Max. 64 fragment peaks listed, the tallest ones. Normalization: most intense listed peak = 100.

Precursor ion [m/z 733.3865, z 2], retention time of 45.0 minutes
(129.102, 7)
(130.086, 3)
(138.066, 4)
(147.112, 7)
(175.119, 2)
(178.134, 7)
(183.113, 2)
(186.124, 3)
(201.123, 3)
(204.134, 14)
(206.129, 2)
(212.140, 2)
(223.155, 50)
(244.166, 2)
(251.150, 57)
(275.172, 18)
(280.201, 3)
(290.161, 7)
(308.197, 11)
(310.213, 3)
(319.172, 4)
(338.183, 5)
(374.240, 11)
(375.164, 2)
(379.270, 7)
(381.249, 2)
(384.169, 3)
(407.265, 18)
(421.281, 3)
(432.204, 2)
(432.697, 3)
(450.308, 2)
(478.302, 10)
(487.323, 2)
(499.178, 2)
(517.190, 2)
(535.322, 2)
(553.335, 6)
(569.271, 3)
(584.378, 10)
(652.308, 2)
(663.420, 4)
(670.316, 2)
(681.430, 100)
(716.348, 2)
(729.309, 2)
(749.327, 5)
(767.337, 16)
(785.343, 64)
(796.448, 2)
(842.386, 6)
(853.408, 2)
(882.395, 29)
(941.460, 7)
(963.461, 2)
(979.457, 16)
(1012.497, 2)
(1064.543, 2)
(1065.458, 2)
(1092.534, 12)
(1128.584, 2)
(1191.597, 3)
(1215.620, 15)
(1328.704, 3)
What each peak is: {"y7": 681.430, "b8": 785.343, "b2": 251.150, "a2": 223.155, "b9": 882.395, "y3": 275.172, "PPLV internal": 407.265, "b8-H2O": 767.337, "b10": 979.457, "y13": 1215.620, "y2": 204.134, "b11": 1092.534, "y4": 374.240, "PPL internal": 308.197, "y6": 584.378, "PPLVA internal": 478.302, "y1-H2O": 129.102, "y1": 147.112, "b3": 338.183, "y2-H2O": 186.124, "b12": 1191.597, "LS internal": 201.123, "b8-H2O²⁺": 384.169, "y14": 1328.704, "y1-NH3": 130.086, "PLV internal": 310.213, "b9-H2O²⁺": 432.697, "b6": 569.271, "y5": 487.323, "a11": 1064.543, "PPLVAG internal": 535.322, "b7-H2O": 652.308, "y12": 1128.584, "LS-H2O internal": 183.113, "y8": 796.448, "b7": 670.316, "PLVA internal": 381.249}
Candidate peptides:
  HLSSGSTDPPLVAGK (0.99)
Precursor mass error: +0.8 ppm
Explained intensity: 84%
Cleavages seen: 12 of 14
Source protein: Glutathione transferase (g.38216, A0A1B6FDS3)
Position in protein: 49-63
Order taken from the database: S4-S6

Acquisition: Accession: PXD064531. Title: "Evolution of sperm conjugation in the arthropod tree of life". Experimental condition: organism: Cuerna striata; material: spermatostyles (pooled from several males); extract: SDS-PAGE gel slice, in-gel tryptic digest; fraction: gel slice 4. Digestion: trypsin. Mass spectrometer: Orbitrap Fusion Lumos.